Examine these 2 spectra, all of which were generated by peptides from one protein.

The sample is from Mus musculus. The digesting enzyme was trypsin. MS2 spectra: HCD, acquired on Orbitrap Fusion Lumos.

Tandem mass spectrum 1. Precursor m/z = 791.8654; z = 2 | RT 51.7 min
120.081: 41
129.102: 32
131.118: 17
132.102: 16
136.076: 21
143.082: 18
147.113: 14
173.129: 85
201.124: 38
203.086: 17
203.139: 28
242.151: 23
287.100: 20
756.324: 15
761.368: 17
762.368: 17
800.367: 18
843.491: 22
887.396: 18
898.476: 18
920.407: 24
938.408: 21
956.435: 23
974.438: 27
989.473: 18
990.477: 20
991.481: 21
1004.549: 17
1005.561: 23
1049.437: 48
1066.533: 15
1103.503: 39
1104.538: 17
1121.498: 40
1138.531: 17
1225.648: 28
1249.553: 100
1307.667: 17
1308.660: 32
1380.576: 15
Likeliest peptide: SIEDFAHSSFQMAL - 0.99
Matched peaks: {"immonium F": 120.08, "y1": 132.10, "a2": 173.13, "b2": 201.12, "int(MA)": 203.09, "y2": 203.14, "b7": 800.37, "b8": 887.40, "b9": 974.44, "y9": 991.48, "b10": 1121.50, "y10": 1138.53, "b11": 1249.55, "b12": 1380.58}

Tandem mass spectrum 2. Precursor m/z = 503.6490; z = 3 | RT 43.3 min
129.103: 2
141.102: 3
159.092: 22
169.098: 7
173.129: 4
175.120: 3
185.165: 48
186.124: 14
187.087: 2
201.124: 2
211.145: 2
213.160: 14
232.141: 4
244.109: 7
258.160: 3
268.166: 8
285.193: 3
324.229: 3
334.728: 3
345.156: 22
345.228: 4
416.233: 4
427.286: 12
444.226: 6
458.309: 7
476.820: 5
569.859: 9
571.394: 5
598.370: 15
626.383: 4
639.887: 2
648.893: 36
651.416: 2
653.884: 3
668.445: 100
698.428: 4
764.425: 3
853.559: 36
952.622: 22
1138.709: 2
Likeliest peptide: LVTGWVK[+57.0215]PIIIGR - 0.90
Matched peaks: {"immonium W": 159.09, "int(VT-CO)": 173.13, "y1": 175.12, "a2": 185.17, "int(VT)": 201.12, "int(PI)": 211.15, "b2": 213.16, "y2": 232.14, "int(GW)": 244.11, "int(VK[+57.0215])": 285.19, "int(PII)": 324.23, "y6^2": 334.73, "int(TGW)": 345.16, "y3": 345.23, "y7^2": 427.29, "int(VTGW)": 444.23, "y4": 458.31, "y8^2": 476.82, "y9^2": 569.86, "y5": 571.39, "y10^2": 598.37, "y11-H2O^2": 639.89, "y11^2": 648.89, "y6-NH3": 651.42, "y6": 668.45, "y12^2": 698.43, "y7": 853.56, "y8": 952.62, "y9": 1138.71}

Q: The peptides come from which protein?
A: Isocitrate dehydrogenase [NADP] cytoplasmic (Idh1, O88844).

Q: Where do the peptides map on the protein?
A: LVTGWVKPIIIGR (120-132), SIEDFAHSSFQMAL (188-201).

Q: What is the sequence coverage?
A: In residues: 27 of 414, or 7%.